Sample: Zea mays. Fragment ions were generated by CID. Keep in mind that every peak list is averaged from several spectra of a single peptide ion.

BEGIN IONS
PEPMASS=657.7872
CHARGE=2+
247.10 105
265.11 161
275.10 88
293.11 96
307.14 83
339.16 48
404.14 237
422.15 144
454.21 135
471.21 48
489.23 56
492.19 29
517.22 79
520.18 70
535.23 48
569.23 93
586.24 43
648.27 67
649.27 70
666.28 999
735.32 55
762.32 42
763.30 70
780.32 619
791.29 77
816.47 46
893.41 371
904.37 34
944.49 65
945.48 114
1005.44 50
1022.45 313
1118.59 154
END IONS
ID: EYELNPDFC[+57.0215]K 0.99
Modifications: carbamidomethylation on C9
Matched intensity: 80%
Bonds covered: 7 of 9
Order not shown by the fragments: E1-Y2, C9-K10
Annotated peaks: 265.11 is a(2), 275.10 is b(2)-H2O, 293.11 is b(2), 307.14 is y(2), 404.14 is b(3)-H2O, 422.15 is b(3), 454.21 is y(3), 517.22 is b(4)-H2O, 520.18 is int. PDFC[+57.0215], 535.23 is b(4), 569.23 is y(4), 648.27 is y(5)-H2O, 649.27 is b(5), 666.28 is y(5), 762.32 is y(6)-H2O, 763.30 is y(6)-NH3, 780.32 is y(6), 893.41 is y(7), 1022.45 is y(8)